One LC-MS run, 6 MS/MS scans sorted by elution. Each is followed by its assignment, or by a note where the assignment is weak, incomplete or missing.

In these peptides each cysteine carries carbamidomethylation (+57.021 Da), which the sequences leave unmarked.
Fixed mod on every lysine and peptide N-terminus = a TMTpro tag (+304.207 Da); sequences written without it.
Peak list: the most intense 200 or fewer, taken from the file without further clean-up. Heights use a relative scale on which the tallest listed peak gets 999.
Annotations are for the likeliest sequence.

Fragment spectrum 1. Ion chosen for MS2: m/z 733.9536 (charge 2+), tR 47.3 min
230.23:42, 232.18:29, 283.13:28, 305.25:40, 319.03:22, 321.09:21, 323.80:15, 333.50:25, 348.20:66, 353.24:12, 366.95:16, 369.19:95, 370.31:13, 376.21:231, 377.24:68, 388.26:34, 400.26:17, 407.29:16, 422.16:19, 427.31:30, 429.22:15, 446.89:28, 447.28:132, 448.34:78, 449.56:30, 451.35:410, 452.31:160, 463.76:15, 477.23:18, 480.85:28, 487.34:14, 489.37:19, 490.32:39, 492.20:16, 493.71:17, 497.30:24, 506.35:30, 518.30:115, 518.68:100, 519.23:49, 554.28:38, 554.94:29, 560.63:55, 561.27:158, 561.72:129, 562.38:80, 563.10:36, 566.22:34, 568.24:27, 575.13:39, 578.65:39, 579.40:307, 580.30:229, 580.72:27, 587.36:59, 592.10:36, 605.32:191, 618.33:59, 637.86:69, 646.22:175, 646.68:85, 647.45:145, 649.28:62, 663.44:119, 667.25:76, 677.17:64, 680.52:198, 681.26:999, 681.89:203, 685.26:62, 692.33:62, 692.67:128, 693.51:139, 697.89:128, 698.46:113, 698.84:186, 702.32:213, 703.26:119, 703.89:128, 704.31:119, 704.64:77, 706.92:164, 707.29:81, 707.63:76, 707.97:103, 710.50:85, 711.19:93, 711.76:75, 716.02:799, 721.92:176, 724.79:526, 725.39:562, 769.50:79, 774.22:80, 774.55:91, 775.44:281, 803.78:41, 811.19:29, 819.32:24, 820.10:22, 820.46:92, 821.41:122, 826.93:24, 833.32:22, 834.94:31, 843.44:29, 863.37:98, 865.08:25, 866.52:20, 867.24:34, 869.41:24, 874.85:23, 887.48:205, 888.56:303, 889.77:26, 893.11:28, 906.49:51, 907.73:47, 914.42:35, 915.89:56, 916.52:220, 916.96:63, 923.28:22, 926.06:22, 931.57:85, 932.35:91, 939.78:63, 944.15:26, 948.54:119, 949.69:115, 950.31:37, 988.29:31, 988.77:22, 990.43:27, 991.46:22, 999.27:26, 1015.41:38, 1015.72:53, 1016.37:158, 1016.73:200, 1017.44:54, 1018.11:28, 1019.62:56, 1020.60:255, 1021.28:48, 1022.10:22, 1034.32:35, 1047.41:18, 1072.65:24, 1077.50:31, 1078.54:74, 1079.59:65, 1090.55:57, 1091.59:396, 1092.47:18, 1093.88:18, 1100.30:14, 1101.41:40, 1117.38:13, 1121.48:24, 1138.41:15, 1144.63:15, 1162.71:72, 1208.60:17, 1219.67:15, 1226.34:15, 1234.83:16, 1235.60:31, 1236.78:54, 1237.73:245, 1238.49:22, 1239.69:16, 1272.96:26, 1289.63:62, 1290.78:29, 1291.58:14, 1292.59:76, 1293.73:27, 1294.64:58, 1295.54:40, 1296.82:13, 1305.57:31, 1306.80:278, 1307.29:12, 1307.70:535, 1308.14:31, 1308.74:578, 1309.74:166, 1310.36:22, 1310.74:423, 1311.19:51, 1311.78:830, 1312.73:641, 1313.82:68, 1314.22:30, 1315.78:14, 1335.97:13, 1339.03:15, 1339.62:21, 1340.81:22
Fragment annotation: 451.35 is y1 +K, 579.40 is y2 +Q, 692.67 is y3 +I, 820.46 is y4 +Q, 948.54 is y5 +Q, 1019.62 is y6 +A, 1090.55 is y7 +A, 376.21 is b1 +A, 447.28 is b2 +A, 518.30 is b3 +A, 646.22 is b4 +Q, 774.55 is b5 +Q, 887.48 is b6 +I, 1015.72 is b7 +Q, 561.27 is y2-H2O, 931.57 is y5-NH3, 348.20 is a1, 490.32 is a3, 724.79 is precursor-H2O++, 725.39 is precursor-NH3++, 377.24 is b1 isotope, 452.31 is y1 isotope
Suggested sequence: AAAQQIQK as its M+1 isotope
Match probability: 90%
Other contenders: none
Elemental formula: C52[13C]14H114N14[15N]4O18; Source protein: Putative drug exporters of the RND superfamily (KY5_3366c, A0A291QAA9); Species: Streptomyces formicae

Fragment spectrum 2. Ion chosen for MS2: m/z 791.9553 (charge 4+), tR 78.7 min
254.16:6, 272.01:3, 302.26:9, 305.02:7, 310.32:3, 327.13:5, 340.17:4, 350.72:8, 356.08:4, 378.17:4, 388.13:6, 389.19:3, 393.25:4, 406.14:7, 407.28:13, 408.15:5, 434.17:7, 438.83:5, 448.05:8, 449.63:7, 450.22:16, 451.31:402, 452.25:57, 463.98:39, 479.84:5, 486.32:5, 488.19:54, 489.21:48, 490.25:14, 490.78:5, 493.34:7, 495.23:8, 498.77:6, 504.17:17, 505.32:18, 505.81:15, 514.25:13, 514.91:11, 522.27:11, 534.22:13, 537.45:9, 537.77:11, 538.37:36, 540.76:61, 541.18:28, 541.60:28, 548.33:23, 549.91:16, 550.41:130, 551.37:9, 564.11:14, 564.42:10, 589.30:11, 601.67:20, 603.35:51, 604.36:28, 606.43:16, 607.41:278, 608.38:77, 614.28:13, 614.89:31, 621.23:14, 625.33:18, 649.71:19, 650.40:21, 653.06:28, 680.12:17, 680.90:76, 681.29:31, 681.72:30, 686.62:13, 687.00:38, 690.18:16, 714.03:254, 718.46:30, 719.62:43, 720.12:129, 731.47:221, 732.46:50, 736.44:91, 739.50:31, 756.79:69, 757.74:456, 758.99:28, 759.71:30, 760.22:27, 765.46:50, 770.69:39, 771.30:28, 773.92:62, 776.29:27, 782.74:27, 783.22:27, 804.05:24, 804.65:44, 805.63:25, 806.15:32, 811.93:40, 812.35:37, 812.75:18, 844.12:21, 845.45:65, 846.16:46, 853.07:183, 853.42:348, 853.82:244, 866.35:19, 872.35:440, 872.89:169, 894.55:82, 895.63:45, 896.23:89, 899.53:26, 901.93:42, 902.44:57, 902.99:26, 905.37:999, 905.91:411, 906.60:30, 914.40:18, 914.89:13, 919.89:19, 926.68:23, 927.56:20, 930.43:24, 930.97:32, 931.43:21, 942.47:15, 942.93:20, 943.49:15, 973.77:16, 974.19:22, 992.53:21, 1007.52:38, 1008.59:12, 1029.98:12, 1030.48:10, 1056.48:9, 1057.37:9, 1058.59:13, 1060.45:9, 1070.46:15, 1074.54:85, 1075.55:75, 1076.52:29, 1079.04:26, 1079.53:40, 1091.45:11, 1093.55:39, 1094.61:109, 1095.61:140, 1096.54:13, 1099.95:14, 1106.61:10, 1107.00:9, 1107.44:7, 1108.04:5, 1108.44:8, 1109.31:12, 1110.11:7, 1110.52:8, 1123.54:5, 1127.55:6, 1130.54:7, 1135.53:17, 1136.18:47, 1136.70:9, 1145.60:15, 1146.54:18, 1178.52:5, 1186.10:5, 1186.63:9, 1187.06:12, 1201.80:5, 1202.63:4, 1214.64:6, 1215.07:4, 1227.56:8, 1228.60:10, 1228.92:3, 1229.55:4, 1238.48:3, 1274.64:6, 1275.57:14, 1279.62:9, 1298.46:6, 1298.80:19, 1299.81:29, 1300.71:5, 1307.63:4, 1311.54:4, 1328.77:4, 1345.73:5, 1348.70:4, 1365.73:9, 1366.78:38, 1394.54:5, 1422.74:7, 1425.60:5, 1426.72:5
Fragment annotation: 451.31 is y1 +K, 550.41 is y2 +V, 607.41 is y3 +G, 736.44 is y4 +E, 894.55 is y6 +TG, 1007.52 is y7 +L, 731.47 is b4, 845.45 is b13++, 720.12 is b18+++, 757.74 is b19+++ +L, 853.42 is b22+++ +TGE, 872.35 is b23+++ +G, 905.37 is b24+++ +V, 718.46 is y4-H2O, 714.03 is b18-H2O+++ or b18-NH3+++, 452.25 is y1 isotope, 551.37 is y2 isotope, 608.38 is y3 isotope, 732.46 is b4 isotope, 895.63 is y6 isotope, 1008.59 is y7 isotope
Suggested sequence: TLPDPDRPGSHLVLGPTVLTGEGVK as its M+1 isotope
Match probability: 99%
Other contenders: none
Elemental formula: C129[13C]14H237N33[15N]4O42; Source protein: Multifunctional fusion protein (secF, A0A291Q185); Species: Streptomyces formicae

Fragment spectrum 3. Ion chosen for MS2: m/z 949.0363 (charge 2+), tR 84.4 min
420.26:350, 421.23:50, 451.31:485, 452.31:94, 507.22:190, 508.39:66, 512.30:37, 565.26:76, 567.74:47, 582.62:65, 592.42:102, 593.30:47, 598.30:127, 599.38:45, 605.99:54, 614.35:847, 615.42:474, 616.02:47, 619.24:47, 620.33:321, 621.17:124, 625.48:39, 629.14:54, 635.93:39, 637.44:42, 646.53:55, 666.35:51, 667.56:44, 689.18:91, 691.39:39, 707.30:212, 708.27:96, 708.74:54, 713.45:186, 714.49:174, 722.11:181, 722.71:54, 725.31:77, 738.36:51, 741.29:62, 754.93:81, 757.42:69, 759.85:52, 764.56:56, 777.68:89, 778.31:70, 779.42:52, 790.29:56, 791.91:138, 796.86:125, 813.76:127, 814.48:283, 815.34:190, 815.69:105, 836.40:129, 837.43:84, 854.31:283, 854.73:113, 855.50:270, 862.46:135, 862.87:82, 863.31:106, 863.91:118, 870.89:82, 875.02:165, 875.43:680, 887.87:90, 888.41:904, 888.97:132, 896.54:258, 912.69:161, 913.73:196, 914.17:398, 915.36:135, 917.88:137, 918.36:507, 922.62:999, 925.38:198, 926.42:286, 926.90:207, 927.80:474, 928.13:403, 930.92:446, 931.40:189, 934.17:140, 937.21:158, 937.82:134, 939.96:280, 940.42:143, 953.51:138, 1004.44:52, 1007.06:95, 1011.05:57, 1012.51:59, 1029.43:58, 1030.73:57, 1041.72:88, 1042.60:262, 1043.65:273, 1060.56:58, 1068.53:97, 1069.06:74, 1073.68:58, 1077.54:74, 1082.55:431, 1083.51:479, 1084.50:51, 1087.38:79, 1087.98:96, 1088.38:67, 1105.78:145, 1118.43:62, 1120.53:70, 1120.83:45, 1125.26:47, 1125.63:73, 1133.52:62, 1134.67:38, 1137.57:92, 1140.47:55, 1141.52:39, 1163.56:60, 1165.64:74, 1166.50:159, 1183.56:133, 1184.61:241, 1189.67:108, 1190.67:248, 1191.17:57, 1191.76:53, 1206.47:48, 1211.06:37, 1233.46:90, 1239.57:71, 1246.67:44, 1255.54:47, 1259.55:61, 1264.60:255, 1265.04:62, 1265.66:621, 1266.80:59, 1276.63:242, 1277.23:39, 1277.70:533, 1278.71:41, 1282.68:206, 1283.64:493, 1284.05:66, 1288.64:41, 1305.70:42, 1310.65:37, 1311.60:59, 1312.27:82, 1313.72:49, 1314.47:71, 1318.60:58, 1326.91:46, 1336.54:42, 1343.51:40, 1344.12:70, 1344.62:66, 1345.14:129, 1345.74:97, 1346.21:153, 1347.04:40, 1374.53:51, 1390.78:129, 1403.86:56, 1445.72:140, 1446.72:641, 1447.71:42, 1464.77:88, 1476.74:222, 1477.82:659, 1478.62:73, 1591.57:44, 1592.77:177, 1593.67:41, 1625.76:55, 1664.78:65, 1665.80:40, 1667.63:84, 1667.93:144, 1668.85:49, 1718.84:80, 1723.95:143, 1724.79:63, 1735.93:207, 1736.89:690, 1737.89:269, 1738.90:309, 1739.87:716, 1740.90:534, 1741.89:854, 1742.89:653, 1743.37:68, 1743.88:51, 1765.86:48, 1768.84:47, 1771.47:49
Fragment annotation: 451.31 is y1 +K, 614.35 is y2 +Y, 713.45 is y3 +V, 814.48 is y4 +T, 1042.60 is y6 +VE, 1189.67 is y7 +F, 1276.63 is y8 +S, 1476.74 is y10 +SL, 420.26 is b1 +D, 507.22 is b2 +S, 620.33 is b3 +L, 707.30 is b4 +S, 953.51 is b6 +FV, 1082.55 is b7 +E, 1183.56 is b8 +T, 1282.68 is b9 +V, 1445.72 is b10 +Y, 836.40 is b5-H2O, 1165.64 is b8-H2O, 1264.60 is b9-H2O, 592.42 is a3, 421.23 is b1 isotope, 452.31 is y1 isotope, 508.39 is b2 isotope, 621.17 is b3 isotope, 708.27 is b4 isotope, 815.34 is y4 isotope, 837.43 is b5-H2O isotope
Suggested sequence: DSLSFVETVYK as its M+1 isotope
Match probability: 99%
Other contenders: none
Elemental formula: C75[13C]14H140N14[15N]4O26; Source protein: N-Acetyl-D-glucosamine ABC transport system, sugar-binding protein (KY5_5558c, A0A291QGC8); Species: Streptomyces formicae

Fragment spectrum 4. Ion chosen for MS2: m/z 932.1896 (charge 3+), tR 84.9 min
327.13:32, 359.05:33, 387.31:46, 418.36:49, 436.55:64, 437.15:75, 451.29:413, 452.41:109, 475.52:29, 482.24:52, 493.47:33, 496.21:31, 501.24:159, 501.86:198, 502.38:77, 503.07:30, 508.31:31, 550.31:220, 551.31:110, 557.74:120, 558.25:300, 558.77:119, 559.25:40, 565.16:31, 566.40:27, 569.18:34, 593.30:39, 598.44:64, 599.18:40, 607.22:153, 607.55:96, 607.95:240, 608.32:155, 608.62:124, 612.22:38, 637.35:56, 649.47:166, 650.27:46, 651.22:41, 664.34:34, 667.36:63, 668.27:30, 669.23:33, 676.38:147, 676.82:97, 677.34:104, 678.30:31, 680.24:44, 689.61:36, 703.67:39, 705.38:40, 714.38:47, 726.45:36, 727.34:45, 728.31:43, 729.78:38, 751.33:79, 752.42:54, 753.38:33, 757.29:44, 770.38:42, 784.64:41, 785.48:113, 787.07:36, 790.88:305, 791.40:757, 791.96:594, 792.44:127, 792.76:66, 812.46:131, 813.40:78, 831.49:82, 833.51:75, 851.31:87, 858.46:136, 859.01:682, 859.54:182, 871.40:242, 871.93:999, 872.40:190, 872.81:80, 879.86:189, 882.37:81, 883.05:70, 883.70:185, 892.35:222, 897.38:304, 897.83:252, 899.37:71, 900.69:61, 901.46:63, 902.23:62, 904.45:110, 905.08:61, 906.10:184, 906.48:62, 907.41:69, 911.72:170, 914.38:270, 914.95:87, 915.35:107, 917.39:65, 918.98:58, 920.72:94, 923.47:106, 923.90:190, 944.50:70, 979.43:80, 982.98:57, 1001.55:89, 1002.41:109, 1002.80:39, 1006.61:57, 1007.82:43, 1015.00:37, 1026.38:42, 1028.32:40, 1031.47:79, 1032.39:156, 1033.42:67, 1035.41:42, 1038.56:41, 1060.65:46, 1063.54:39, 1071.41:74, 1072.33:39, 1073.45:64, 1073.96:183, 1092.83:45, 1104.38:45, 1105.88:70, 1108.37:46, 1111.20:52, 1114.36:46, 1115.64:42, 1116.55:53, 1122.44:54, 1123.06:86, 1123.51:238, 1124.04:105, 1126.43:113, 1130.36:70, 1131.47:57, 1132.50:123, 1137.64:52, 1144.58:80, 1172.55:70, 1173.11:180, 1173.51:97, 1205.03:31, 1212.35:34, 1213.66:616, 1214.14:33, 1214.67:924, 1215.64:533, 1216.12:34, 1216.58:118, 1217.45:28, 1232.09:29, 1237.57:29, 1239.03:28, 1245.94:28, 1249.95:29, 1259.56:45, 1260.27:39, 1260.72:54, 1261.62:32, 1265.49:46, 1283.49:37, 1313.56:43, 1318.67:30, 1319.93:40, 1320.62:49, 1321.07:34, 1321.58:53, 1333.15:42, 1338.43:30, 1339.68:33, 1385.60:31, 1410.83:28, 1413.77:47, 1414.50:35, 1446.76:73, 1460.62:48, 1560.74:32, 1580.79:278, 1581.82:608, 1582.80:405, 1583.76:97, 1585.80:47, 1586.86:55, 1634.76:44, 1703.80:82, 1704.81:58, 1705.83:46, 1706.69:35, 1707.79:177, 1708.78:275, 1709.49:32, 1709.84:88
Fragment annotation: 451.29 is y1 +K, 550.31 is y2 +V, 649.47 is y3 +V, 812.46 is y4 +Y, 1580.79 is y12, 791.40 is y12++, 897.38 is y14++ +IV, 676.38 is b4, 1001.55 is b7 +PVE, 1213.66 is b9 +IV, 1123.06 is b19++, 831.49 is y13-H2O++, 452.41 is y1 isotope, 813.40 is y4 isotope
Suggested sequence: GLSNPVEIVPPTDEASAYVVK as its M+1 isotope
Match probability: 90%
Other contenders: none
Elemental formula: C114[13C]14H207N25[15N]4O39; Source protein: Putative iron-regulated membrane protein, Iron-uptake factor PiuB (KY5_7653, A0A291QLU1); Species: Streptomyces formicae

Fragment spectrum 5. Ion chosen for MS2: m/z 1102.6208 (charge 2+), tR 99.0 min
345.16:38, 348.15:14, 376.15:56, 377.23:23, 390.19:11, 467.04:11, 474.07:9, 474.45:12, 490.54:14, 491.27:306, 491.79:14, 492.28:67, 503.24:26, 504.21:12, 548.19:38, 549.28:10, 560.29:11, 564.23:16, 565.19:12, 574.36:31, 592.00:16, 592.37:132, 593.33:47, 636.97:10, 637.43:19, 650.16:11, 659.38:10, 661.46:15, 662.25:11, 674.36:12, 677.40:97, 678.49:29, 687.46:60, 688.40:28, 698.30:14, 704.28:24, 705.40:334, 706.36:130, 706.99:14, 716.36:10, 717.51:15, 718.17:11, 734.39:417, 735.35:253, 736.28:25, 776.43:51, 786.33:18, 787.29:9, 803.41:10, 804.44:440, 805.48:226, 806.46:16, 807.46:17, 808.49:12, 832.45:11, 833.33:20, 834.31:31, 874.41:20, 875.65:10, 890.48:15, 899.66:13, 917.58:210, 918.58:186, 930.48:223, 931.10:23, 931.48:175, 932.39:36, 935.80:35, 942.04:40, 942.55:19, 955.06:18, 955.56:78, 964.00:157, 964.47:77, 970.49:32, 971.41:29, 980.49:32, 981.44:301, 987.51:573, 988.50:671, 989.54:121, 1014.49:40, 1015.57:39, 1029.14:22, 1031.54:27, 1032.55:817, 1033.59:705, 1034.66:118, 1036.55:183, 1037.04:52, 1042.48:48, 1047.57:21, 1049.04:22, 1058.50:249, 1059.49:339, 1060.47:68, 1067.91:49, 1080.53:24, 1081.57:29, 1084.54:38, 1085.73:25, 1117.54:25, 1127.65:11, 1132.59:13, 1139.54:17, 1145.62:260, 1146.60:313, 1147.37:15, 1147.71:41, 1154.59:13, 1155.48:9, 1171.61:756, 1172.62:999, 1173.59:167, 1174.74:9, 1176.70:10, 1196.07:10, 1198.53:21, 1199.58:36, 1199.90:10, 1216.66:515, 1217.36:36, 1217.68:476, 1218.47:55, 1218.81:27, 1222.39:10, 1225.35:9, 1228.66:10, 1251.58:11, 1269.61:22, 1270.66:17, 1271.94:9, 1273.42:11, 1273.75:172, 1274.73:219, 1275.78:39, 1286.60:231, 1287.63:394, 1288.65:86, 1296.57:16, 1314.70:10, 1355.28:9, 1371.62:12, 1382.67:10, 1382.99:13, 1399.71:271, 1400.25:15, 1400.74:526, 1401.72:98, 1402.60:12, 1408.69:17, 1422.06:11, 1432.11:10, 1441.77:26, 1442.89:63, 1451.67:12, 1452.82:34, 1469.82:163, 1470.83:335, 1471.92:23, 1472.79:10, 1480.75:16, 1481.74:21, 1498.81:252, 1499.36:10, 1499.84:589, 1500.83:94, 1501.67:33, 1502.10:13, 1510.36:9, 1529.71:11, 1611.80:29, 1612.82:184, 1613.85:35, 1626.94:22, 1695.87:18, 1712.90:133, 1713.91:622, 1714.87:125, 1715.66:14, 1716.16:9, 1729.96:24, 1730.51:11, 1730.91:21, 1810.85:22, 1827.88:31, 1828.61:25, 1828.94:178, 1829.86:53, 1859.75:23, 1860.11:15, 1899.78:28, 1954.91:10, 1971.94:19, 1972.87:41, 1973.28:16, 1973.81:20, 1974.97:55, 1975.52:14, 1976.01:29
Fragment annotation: 345.16 is y3 +LGR, 734.39 is y6 +PYE, 930.48 is y8 +PV, 987.51 is y9 +G, 1058.50 is y10 +A, 1171.61 is y11 +L, 1286.60 is y12 +D, 1399.71 is y13 +L, 1498.81 is y14 +V, 1611.80 is y15 +I, 1712.90 is y16 +T, 1827.88 is y17 +D, 376.15 is b1 +A, 491.27 is b2 +D, 592.37 is b3 +T, 705.40 is b4 +I, 804.44 is b5 +V, 917.58 is b6 +L, 1032.55 is b7 +D, 1145.62 is b8 +L, 1216.66 is b9 +A, 1273.75 is b10 +G, 1469.82 is b12 +PV, 1729.96 is b14 +PY, 970.49 is y9-NH3, 1269.61 is y12-NH3, 1481.74 is y14-NH3, 1810.85 is y17-NH3, 574.36 is b3-H2O, 687.46 is b4-H2O, 1014.49 is b7-H2O, 677.40 is a4, 776.43 is a5, 1441.77 is a12, 593.33 is b3 isotope, 706.36 is b4 isotope, 735.35 is y6 isotope, 805.48 is b5 isotope, 1270.66 is y12-NH3 isotope
Suggested sequence: ADTIVLDLAGPVPYELGR as its M+1 isotope
Match probability: 99%
Other contenders: none
Elemental formula: C94[13C]7H164N22[15N]2O30; Source protein: SseB protein N-terminal domain-containing protein (KY5_1399c, A0A291Q4J0); Species: Streptomyces formicae

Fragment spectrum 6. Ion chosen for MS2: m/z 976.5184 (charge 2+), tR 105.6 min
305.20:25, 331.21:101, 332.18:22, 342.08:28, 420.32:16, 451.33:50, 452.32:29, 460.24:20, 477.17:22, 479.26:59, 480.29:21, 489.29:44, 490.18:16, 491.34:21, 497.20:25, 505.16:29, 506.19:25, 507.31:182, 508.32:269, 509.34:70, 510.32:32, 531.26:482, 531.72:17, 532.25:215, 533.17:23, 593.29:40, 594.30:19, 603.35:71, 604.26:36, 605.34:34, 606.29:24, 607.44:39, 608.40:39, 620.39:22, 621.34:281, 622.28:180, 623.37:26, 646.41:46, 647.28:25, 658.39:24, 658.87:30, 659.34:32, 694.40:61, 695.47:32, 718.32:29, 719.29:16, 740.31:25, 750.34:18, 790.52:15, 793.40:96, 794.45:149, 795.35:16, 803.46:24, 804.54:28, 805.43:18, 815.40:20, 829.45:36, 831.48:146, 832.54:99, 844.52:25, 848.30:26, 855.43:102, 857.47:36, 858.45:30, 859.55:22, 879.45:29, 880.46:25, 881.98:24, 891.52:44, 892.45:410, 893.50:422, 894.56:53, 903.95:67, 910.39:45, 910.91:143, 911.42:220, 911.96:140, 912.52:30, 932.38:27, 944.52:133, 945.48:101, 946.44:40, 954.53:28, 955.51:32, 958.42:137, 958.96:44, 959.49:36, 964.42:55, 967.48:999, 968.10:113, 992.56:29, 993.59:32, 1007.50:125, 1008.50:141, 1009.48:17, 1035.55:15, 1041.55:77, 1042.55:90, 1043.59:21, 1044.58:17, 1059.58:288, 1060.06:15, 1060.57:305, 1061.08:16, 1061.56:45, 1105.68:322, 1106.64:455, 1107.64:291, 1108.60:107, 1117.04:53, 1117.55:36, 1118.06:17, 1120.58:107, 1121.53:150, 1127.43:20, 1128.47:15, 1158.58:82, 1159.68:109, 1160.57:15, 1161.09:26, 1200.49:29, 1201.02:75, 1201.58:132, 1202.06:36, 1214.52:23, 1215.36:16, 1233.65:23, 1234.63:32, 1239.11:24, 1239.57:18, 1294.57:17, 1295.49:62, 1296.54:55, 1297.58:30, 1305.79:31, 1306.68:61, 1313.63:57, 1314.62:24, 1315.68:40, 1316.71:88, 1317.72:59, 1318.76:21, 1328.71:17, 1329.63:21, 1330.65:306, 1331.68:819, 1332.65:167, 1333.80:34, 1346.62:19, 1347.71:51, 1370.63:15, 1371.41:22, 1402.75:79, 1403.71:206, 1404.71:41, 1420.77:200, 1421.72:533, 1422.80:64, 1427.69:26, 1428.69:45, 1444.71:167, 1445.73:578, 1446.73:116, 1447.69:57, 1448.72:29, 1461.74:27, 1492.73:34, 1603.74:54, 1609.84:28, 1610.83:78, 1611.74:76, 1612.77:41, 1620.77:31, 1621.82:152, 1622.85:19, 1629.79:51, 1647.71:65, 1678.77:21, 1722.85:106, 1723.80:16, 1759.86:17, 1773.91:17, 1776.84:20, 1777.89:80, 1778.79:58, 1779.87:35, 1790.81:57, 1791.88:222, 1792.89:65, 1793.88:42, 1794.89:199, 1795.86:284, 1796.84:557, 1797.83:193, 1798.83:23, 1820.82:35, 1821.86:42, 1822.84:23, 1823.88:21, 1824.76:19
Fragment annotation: 331.21 is y2 +RR, 857.47 is y7, 944.52 is y8 +S, 1059.58 is y9 +D, 1158.58 is y10 +V, 793.40 is b4, 892.45 is b5 +V, 1007.50 is b6 +D, 1294.57 is b9 +SEA, 1620.77 is b12 +GRL, 1776.84 is b13 +R, 1041.55 is y9-H2O, 1042.55 is y9-NH3, 491.34 is b2-H2O, 1603.74 is b12-NH3, 967.48 is precursor-H2O++, 945.48 is y8 isotope, 1043.59 is y9-NH3 isotope
Suggested sequence: M[+15.9949]GFHVDSEAGRLRR as its M+1 isotope
Match probability: 80%
Other contenders: none

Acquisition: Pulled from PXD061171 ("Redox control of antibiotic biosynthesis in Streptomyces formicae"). The sample under study is from Streptomyces formicae. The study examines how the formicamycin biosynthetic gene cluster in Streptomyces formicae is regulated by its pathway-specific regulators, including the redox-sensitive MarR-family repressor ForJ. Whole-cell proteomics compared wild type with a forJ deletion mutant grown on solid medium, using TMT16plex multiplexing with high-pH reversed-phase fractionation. Sample conditions: material: whole-cell biomass; medium: SFM agar; time: 5 days growth. The protease here was trypsin. The fragmentation method was CID, and the measurements were made on Orbitrap Eclipse. The fragment scans are low resolution (about ±0.5 m/z).